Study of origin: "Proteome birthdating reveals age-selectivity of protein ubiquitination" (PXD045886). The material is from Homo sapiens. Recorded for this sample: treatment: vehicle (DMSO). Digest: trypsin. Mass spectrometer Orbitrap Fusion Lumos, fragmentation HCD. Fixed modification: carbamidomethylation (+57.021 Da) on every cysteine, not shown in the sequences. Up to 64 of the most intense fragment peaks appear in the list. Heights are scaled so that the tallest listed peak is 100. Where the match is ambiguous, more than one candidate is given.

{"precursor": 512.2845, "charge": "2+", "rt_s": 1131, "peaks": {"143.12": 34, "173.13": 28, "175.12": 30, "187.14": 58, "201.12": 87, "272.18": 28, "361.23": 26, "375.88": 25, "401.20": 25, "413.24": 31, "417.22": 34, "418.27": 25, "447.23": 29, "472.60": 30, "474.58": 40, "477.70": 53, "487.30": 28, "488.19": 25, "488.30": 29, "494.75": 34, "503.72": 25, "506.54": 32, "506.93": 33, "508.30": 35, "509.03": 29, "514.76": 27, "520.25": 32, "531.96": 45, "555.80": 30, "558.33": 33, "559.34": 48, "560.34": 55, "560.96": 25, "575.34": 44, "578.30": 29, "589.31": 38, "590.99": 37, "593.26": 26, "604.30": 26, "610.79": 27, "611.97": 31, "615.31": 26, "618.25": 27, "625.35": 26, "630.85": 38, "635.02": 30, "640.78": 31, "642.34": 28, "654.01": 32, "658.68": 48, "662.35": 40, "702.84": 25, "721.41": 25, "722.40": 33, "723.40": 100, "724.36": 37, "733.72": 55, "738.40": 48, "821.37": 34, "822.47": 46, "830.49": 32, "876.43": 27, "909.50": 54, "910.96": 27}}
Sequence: no reliable match
Neutral mass: 1022.554 Da